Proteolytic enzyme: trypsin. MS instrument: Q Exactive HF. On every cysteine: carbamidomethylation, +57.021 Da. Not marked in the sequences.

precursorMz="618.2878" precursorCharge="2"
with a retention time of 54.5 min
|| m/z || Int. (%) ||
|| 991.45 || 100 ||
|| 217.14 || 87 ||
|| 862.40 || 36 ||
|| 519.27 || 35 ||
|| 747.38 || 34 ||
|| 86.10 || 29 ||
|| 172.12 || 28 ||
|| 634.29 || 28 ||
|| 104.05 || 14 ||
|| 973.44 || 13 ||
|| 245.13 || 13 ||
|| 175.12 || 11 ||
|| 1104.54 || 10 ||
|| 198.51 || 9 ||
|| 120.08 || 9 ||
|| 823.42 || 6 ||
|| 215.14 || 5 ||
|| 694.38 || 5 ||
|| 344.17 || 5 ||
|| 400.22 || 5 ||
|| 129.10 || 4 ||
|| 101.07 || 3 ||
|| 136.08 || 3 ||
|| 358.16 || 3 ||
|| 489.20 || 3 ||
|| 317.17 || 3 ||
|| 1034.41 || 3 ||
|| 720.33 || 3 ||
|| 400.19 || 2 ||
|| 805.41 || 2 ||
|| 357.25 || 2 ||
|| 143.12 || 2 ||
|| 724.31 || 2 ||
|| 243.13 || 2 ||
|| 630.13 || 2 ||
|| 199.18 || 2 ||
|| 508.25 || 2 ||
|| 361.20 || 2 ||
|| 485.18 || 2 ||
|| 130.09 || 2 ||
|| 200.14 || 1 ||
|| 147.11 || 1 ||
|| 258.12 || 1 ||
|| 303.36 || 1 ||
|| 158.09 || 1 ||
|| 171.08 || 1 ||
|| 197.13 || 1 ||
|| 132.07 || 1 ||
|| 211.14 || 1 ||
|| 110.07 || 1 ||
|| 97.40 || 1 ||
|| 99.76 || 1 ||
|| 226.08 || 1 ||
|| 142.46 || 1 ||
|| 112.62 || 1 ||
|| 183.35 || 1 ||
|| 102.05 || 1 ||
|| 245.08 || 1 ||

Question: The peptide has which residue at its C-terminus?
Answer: Arginine (R)

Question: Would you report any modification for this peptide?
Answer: Nope.

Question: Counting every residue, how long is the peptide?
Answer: Its length is 10 residues.

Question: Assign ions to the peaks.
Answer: 86.10 imm. L/I | 102.05 imm. E | 104.05 imm. M | 158.09 y1-NH3 | 175.12 y1 | 215.14 int IE-CO | 217.14 a2 | 243.13 int IE | 245.08 int ED | 245.13 b2 | 258.12 int AW | 344.17 y2-NH3 | 358.16 int IED | 361.20 y2 | 489.20 b4 | 519.27 y4 | 634.29 y5 | 747.38 y6 | 862.40 y7 | 973.44 y8-H2O | 991.45 y8 | 1104.54 y9

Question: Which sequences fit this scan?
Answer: MIEDIDSAWR 0.99

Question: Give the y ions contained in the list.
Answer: y1, y2, y4, y5, y6, y7, y8 and y9.

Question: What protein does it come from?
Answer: Putative alpha-actinin (A0A3Q0KE94), residues 365 to 374.

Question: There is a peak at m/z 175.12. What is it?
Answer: The peak at m/z 175.12 is assigned to y1, which represents the last residue (R), charge 1+.

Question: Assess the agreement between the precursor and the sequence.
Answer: The theoretical value, m/z 618.2899, yields a relative error of -3.4 ppm.